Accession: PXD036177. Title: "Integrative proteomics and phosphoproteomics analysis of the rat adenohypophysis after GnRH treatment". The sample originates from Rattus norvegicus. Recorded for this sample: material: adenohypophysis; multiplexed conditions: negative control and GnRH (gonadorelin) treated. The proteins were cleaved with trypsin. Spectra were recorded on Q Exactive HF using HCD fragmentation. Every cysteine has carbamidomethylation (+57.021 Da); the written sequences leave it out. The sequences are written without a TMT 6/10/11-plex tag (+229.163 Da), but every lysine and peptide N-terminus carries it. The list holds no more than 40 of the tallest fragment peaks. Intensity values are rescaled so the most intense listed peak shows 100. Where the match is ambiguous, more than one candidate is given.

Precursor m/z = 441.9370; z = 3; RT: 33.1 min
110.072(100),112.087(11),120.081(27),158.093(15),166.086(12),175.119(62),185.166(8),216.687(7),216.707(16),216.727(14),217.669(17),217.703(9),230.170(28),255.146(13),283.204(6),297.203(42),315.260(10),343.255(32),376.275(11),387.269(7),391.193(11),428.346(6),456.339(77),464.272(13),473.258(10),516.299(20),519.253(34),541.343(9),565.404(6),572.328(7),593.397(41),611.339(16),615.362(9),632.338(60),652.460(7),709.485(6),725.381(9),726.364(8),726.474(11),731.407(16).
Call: LIHVLQTDR (99%)
Modified residues: only the fixed ones
Formula: C56[13C]4H103N16[15N]O16
Precursor error: +1.4 ppm
Protein match: General vesicular transport factor p115 (Uso1, P41542)
Organism: Rattus norvegicus
Neutral mass: 1322.789 Da
Termini: one end was not made by the enzyme
Peak labels:
ion	m/z
y1 +R	175.119
y3 +TD	391.193
y4 +Q	519.253
y5 +L	632.338
y6 +V	731.407
b1 +L	343.255
b2 +I	456.339
b3 +H	593.397
b3++	297.203
y1-NH3	158.093
a1	315.260
a2	428.346
a3	565.404
imm H	110.072
imm R-NH3	112.087
tag ion	230.170